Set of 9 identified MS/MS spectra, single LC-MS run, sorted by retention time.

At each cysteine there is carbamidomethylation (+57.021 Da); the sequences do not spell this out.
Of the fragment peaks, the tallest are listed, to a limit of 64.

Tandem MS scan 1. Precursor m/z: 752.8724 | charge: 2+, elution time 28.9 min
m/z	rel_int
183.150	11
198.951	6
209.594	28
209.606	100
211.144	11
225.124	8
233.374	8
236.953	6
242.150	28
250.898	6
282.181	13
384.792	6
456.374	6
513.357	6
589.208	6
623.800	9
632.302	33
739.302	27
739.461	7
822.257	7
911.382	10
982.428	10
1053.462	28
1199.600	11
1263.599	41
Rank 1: IQPLAATASGGEM[+15.9949]SR - fairly confident
Peak assignments:
183.150 → int. PL-28
211.144 → int. PL
225.124 → b2-17
242.150 → b2
282.181 → int. PLA
632.302 → y13(2+)
739.302 → y7
911.382 → y9
982.428 → y10
1053.462 → y11
1199.600 → y13-64
1263.599 → y13

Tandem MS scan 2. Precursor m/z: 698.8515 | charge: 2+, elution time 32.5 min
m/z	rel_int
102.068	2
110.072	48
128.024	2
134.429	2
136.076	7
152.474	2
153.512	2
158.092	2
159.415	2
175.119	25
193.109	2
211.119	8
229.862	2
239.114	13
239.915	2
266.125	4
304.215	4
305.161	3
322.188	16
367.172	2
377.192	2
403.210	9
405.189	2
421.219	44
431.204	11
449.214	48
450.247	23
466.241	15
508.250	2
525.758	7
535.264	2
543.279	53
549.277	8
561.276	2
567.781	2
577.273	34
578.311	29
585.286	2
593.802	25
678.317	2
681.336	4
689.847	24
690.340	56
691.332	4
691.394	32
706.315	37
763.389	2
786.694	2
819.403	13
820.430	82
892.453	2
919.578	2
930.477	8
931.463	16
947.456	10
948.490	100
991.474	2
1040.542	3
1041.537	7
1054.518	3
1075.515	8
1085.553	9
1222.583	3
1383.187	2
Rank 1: [-17.0265]-QVTHQEIQQFR - confident
Peak assignments:
110.072 → immonium H
158.092 → y1-17
175.119 → y1
211.119 → int. TH-28
239.114 → int. TH
266.125 → int. HQ
305.161 → y2-17
322.188 → y2
367.172 → int. THQ
421.219 → a4
431.204 → b4-18
449.214 → b4
450.247 → y3
466.241 → int. VTHQ
508.250 → int. HQEI
543.279 → y8(2+)
549.277 → a5
561.276 → y4-17
577.273 → b5
578.311 → y4
585.286 → y9-17(2+)
593.802 → y9(2+)
678.317 → a6
689.847 → precursor-18(2+)
690.340 → precursor-17(2+)
691.394 → y5
706.315 → b6
819.403 → b7
820.430 → y6
930.477 → y7-18
931.463 → y7-17
947.456 → b8
948.490 → y7
1075.515 → b9
1085.553 → y8
1222.583 → b10

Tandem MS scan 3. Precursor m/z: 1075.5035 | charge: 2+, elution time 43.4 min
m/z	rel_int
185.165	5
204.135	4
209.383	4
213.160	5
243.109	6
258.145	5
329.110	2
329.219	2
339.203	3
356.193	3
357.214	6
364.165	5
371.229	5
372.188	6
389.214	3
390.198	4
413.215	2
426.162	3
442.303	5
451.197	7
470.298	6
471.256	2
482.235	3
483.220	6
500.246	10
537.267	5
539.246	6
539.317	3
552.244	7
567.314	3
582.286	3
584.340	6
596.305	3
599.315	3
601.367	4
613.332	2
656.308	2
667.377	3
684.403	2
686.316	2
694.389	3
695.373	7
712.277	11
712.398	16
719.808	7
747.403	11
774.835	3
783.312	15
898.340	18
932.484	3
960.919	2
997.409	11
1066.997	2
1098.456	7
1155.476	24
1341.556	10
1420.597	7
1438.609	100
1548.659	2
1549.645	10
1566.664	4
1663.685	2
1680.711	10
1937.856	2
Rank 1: IVSGLNQPWGTVDACTSCGK - confident
Peak assignments:
185.165 → a2
204.135 → y2
213.160 → b2
243.109 → int. NQ
258.145 → int. SGL
329.219 → a4
339.203 → b4-18
356.193 → int. LNQ
357.214 → b4
364.165 → y3
372.188 → int. SGLN
413.215 → int. GLNQ
442.303 → a5
451.197 → y4
470.298 → b5
552.244 → y5
567.314 → b6-17
584.340 → b6
656.308 → int. PWGTVD
684.403 → a7
694.389 → b7-18
695.373 → b7-17
712.277 → y6
712.398 → b7
719.808 → y13(2+)
774.835 → y14-18(2+)
783.312 → y7
898.340 → y8
960.919 → y18-17(2+)
997.409 → y9
1066.997 → precursor-17(2+)
1098.456 → y10
1155.476 → y11
1341.556 → y12
1420.597 → y13-18
1438.609 → y13
1548.659 → y14-18
1549.645 → y14-17
1566.664 → y14
1663.685 → y15-17
1680.711 → y15
1937.856 → y18

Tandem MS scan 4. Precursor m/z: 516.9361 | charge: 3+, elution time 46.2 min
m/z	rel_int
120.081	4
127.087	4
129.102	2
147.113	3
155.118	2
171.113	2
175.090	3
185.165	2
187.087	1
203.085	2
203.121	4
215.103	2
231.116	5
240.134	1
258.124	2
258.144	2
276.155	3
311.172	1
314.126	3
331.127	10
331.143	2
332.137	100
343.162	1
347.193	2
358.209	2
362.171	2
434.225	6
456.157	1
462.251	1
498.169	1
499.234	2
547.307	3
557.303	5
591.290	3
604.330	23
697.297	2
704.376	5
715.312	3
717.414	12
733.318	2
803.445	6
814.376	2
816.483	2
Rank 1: AMQVDTSVLGLSAEK - confident
Peak assignments:
129.102 → y1-18
147.113 → y1
175.090 → a2
203.085 → b2
258.144 → y2-18
276.155 → y2
331.143 → b3
343.162 → int. QVD
347.193 → y3
434.225 → y4
547.307 → y5
604.330 → y6
715.312 → b7-18
717.414 → y7
733.318 → b7
814.376 → b8-18
816.483 → y8

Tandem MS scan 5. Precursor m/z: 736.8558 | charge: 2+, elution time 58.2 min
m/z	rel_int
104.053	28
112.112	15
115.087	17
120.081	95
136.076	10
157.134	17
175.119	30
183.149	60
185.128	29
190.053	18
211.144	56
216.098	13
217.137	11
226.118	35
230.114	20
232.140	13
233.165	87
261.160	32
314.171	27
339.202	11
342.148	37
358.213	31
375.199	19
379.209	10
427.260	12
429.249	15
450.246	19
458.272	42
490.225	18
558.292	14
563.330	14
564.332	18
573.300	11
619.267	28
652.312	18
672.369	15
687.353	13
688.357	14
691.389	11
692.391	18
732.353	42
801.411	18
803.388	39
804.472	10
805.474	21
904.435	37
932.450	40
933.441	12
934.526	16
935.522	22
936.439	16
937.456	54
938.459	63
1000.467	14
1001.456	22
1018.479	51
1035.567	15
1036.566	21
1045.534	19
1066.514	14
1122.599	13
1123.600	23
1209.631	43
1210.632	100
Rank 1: [-17.0265]-QVMLNTALEDAER - confident
Peak assignments:
104.053 → immonium M
175.119 → y1
314.171 → int. ALE
342.148 → b3
375.199 → y3
490.225 → y4
619.267 → y5
652.312 → b6-18
732.353 → y6
803.388 → y7
904.435 → y8
1000.467 → y9-18
1001.456 → y9-17
1018.479 → y9

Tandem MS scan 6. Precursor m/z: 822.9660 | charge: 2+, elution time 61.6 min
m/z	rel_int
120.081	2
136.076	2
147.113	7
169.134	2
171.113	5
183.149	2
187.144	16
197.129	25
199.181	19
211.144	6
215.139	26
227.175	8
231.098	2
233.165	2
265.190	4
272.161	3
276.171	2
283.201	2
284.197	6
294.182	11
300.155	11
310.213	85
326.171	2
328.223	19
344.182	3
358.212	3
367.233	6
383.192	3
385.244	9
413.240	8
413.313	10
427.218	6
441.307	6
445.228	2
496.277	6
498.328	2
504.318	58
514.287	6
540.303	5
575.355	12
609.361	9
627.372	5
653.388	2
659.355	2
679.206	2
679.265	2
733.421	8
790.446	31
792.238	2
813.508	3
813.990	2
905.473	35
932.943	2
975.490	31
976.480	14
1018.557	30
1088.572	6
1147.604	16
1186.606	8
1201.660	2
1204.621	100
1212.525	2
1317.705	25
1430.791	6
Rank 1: LTLIGELDGGTAPLFK - confident
Peak assignments:
120.081 → immonium F
147.113 → y1
171.113 → int. IG
183.149 → int. PL-28
187.144 → a2
197.129 → b2-18
199.181 → int. LI-28
211.144 → int. PL
215.139 → b2
227.175 → int. LI
276.171 → y2-18
284.197 → int. LIG
294.182 → y2
300.155 → int. IGE
310.213 → b3-18
328.223 → b3
358.212 → int. PLF
385.244 → int. TLIG
413.240 → int. LIGE
413.313 → a4
441.307 → b4
498.328 → b5
504.318 → y4
575.355 → y5
609.361 → b6-18
627.372 → b6
659.355 → y13(2+)
733.421 → y7
790.446 → y8
905.473 → y9
1018.557 → y10
1147.604 → y11
1186.606 → y12-18
1204.621 → y12
1317.705 → y13
1430.791 → y14

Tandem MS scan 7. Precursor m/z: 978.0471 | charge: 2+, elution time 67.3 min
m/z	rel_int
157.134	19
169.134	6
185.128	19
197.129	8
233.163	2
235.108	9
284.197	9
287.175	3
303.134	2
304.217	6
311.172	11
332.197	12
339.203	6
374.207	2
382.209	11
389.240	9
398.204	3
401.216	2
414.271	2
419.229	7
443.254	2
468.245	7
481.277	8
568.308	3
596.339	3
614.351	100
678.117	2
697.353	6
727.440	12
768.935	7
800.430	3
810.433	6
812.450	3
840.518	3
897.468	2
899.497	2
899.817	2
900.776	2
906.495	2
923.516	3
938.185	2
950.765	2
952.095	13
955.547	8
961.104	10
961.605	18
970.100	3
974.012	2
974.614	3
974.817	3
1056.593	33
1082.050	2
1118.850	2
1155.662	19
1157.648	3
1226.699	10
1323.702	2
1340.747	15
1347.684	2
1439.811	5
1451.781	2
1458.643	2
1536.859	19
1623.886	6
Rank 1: AIFSPVNAVTDIIPQLEK - confident
Peak assignments:
157.134 → a2
169.134 → int. PV-28
185.128 → b2
197.129 → int. PV
235.108 → int. FS
311.172 → int. PVN
332.197 → b3
339.203 → int. IPQ
382.209 → int. PVNA
389.240 → y3
398.204 → int. SPVN
401.216 → b4-18
419.229 → b4
468.245 → int. PQLE
481.277 → int. PVNAV
596.339 → y5-18
614.351 → y5
727.440 → y6
768.935 → y14(2+)
800.430 → b8
812.450 → y15(2+)
840.518 → y7
899.497 → b9
955.547 → y8
1056.593 → y9
1155.662 → y10
1226.699 → y11
1340.747 → y12
1439.811 → y13
1536.859 → y14
1623.886 → y15

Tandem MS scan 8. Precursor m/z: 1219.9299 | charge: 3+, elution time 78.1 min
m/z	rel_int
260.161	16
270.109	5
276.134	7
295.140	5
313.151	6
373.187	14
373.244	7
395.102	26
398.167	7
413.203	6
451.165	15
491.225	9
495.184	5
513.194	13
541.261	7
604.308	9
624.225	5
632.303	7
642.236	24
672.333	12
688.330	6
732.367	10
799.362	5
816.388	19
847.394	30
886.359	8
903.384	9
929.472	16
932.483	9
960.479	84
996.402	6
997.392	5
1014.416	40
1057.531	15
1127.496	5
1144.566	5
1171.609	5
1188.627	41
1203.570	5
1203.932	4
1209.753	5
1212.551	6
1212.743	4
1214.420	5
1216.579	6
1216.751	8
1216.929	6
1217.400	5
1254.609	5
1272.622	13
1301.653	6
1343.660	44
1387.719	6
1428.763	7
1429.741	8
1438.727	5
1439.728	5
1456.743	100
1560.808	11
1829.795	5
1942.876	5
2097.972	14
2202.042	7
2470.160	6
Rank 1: [-17.0265]-QEIHIQDLPSQALPGDQDEPFQPSLDQFQIQL - fairly confident
Peak assignments:
260.161 → y2
270.109 → int. PGD
276.134 → int. FQ
295.140 → int. PSQ-18
313.151 → int. PSQ
373.187 → int. PFQ
373.244 → y3
398.167 → int. PGDQ
413.203 → int. DLPS
491.225 → b4
513.194 → int. PGDQD
541.261 → int. PSLDQ
604.308 → b5
642.236 → int. PGDQDE
672.333 → b12(2+)
688.330 → int. PSLDQF
732.367 → b6
847.394 → b7
932.483 → a8
960.479 → b8
1057.531 → b9
1144.566 → b10
1171.609 → y10-17
1188.627 → y10
1254.609 → b11-18
1272.622 → b11
1343.660 → b12
1438.727 → b13-18
1439.728 → b13-17
1456.743 → b13
1560.808 → y13
2097.972 → b19
2202.042 → y19
2470.160 → b22

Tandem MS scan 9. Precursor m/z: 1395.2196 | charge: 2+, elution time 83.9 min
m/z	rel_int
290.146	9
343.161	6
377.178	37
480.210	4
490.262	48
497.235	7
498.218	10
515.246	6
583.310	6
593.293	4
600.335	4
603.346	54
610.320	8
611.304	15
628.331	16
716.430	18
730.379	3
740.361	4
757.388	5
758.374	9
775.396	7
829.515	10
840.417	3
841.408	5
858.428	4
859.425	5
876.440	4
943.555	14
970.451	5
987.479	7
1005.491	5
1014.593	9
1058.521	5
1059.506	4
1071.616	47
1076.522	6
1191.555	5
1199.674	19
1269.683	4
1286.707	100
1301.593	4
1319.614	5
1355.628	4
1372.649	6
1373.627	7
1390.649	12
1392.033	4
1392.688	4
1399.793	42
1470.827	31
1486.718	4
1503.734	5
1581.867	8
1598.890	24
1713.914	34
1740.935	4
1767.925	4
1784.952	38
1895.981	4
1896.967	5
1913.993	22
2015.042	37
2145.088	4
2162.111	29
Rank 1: TALDNLFTEADQAISQGANLIILSDR - confident
Peak assignments:
290.146 → y2
343.161 → int. LDN
377.178 → y3
490.262 → y4
497.235 → b5-18
498.218 → b5-17
515.246 → b5
600.335 → a6
603.346 → y5
610.320 → b6-18
611.304 → b6-17
628.331 → b6
716.430 → y6
757.388 → b7-18
758.374 → b7-17
775.396 → b7
829.515 → y7
858.428 → b8-18
859.425 → b8-17
876.440 → b8
943.555 → y8
987.479 → b9-18
1005.491 → b9
1014.593 → y9
1058.521 → b10-18
1059.506 → b10-17
1071.616 → y10
1076.522 → b10
1191.555 → b11
1199.674 → y11
1269.683 → y12-17
1286.707 → y12
1301.593 → b12-18
1319.614 → b12
1372.649 → b13-18
1373.627 → b13-17
1390.649 → b13
1399.793 → y13
1470.827 → y14
1486.718 → b14-17
1503.734 → b14
1581.867 → y15-17
1598.890 → y15
1713.914 → y16
1767.925 → y17-17
1784.952 → y17
1895.981 → y18-18
1896.967 → y18-17
1913.993 → y18
2015.042 → y19
2145.088 → y20-17
2162.111 → y20

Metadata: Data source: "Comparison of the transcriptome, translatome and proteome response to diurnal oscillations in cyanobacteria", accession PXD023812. The specimen is from Synechocystis sp. PCC 6803 substr. GT-I. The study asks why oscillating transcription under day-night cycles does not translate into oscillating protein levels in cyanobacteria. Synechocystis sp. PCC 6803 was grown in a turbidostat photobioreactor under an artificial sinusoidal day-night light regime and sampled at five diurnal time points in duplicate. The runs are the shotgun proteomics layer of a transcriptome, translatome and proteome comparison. Bead-beating lysis in 8 M urea/TEAB, DTT/CAA reduction-alkylation, Lys-C then trypsin digestion, C18 Sep-Pak cleanup; nanoLC on 50 cm C18 column, 90 min gradient, Q Exactive HF data-dependent Top 8 acquisition. The sample: strain: PCC 6803 substrain GT-I; material: cells; medium: BG-11; setting: turbidostat photobioreactor, artificial day-night light regime, 7% CO2. The proteins underwent trypsin digestion. The instrument in this experiment was Q Exactive HF; ions were fragmented by HCD.